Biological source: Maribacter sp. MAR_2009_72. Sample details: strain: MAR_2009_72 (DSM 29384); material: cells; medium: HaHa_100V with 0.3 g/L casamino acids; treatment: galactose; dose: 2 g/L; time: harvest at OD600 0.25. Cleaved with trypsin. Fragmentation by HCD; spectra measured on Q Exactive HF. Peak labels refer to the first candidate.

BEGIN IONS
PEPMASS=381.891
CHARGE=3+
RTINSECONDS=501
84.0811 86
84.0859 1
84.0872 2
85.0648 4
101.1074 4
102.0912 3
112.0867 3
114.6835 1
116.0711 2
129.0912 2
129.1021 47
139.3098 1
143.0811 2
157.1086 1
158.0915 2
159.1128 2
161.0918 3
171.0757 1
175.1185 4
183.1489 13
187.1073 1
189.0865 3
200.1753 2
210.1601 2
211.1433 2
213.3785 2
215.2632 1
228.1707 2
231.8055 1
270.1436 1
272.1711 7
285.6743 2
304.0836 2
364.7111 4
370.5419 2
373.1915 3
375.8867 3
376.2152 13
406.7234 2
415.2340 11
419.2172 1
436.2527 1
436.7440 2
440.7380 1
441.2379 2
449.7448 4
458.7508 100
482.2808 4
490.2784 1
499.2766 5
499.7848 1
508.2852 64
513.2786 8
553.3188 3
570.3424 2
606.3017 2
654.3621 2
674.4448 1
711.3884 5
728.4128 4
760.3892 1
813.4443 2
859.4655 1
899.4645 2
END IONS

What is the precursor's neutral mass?
Evaluating 3 × (m/z − 1.00728) gives 1142.651 Da.

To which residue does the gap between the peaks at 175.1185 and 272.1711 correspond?
Subtraction gives 97.0526, which matches the residue mass of proline (P) (97.0528).

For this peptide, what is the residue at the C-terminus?
It is arginine (R).

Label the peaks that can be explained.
{"175.1185": "y1 +R", "272.1711": "y2 +P", "570.3424": "y5 +AAR", "285.6743": "y5++", "728.4128": "y7 +GT", "364.7111": "y7++", "415.2340": "y8++ +T", "458.7508": "y9++ +S", "508.2852": "y10++ +V", "228.1707": "b2 +KV", "157.1086": "y1-H2O", "158.0915": "y1-NH3", "482.2808": "y4-NH3", "553.3188": "y5-NH3", "654.3621": "y6-NH3", "711.3884": "y7-NH3", "406.7234": "y8-NH3++", "899.4645": "y9-NH3", "449.7448": "y9-H2O++", "499.2766": "y10-H2O++", "210.1601": "b2-H2O", "211.1433": "b2-NH3", "101.1074": "a1", "200.1753": "a2", "375.8867": "parent-H2O+++", "376.2152": "parent-NH3+++", "143.0811": "AA internal", "159.1128": "VS-CO internal", "161.0918": "ST-CO internal", "171.0757": "ST-H2O internal", "187.1073": "VS internal", "189.0865": "ST internal", "84.0811": "immonium K-NH3", "112.0867": "immonium R-NH3"}

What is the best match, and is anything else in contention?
{"KVSTGTAARPR": "99%"}

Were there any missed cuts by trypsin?
The number of missed sites is 1: after K1.

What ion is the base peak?
The peak at m/z 458.7508 comes from y9++, that is, the last 9 residues (STGTAARPR), charge 2+.

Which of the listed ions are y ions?
y1, y2, y5, y7, y8, y9 and y10.

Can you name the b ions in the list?
b2.